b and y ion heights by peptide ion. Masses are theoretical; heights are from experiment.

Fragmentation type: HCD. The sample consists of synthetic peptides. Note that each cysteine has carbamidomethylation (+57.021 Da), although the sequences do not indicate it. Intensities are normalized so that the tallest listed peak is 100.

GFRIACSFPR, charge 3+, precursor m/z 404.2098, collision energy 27
136.589 4 y2^2
175.119 20 y1
181.103 3 b3^2
205.097 3 b2
210.124 3 y3^2
272.172 94 y2
333.655 7 y5^2
353.179 5 b6^2
361.198 22 b3
396.695 2 b7^2
419.240 35 y3
474.282 16 b4
503.766 48 y8^2
506.272 100 y4
545.319 46 b5
577.300 5 y9^2
666.303 32 y5
705.350 10 b6
737.340 6 y6
792.382 17 b7

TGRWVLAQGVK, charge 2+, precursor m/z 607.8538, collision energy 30
147.113 83 y1
246.181 17 y2
303.203 40 y3
315.178 12 b3
431.261 14 y4
456.756 7 b8^2
485.267 40 b9^2
501.257 4 b4
502.298 20 y5
528.819 3 y9^2
600.325 24 b5
615.382 19 y6
713.409 38 b6
784.446 46 b7
900.530 18 y8
912.505 41 b8
969.526 100 b9
1068.595 65 b10

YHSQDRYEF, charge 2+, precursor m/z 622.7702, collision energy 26
166.086 2 y1
301.130 65 b2
388.162 5 b3
475.709 4 b7^2
516.220 1 b4
540.231 24 b8^2
541.239 37 y8^2
631.247 3 b5
729.320 4 y5
857.379 9 y6
944.411 100 y7
950.411 3 b7
1079.454 2 b8

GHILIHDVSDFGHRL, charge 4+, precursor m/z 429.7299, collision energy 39
132.102 3 y1
195.088 100 b2
213.135 19 y3^2
241.645 10 y4^2
288.203 17 y2
308.172 47 b3
315.180 6 y5^2
336.203 7 b6^2
372.693 1 y6^2
393.716 26 b7^2
416.209 2 y7^2
421.256 20 b4
425.262 24 y3
443.251 2 b8^2
482.283 53 y4
534.340 8 b5
591.786 3 y10^2
629.352 22 y5
744.379 5 y6
786.426 1 b7
831.411 11 y7
930.479 4 y8
1045.506 5 y9

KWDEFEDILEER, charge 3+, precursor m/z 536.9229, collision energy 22
175.119 2 y1
273.648 18 y4^2
304.162 11 y2
315.182 2 b2
330.190 9 y5^2
387.703 4 y6^2
418.185 6 b6^2
430.208 2 b3
433.204 62 y3
475.698 17 b7^2
532.240 7 b8^2
546.288 100 y4
559.251 15 b4
588.782 3 b9^2
659.372 13 y5
706.320 21 b5
774.399 23 y6
835.362 12 b6
903.442 4 y7
950.389 66 b7
1063.473 25 b8